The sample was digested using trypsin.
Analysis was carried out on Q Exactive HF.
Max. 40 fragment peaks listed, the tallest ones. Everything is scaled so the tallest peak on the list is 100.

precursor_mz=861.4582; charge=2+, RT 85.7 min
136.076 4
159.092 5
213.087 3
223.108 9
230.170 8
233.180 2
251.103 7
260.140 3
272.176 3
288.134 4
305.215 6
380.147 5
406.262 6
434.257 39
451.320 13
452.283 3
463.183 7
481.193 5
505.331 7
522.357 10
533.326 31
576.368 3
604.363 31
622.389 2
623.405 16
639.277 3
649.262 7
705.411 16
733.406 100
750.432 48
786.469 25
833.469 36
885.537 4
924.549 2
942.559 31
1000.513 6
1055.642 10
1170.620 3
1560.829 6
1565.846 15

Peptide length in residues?
Residues: 12.

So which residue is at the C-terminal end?
Lysine (K)

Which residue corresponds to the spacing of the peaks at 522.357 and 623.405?
The step is 101.048; threonine (T) has residue mass 101.048 and matches it.

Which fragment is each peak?
136.076 -> imm. Y, 159.092 -> imm. W, 223.108 -> a2, 251.103 -> b2, 305.215 -> cleaved tag, 380.147 -> b3, 451.320 -> y1, 463.183 -> b4-H2O, 481.193 -> b4, 505.331 -> y2-NH3, 522.357 -> y2, 623.405 -> y3, 649.262 -> b5-H2O, 786.469 -> y4, 885.537 -> y5, 924.549 -> y6-H2O, 942.559 -> y6, 1055.642 -> y7

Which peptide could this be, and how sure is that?
SYETWIGVYTAK[+304.2071]
Reliability: confident, 99%
Close rivals: none

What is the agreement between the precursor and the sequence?
The m/z calculates to 861.4571, so the error is +1.3 ppm.

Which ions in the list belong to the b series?
b2, b3 and b4.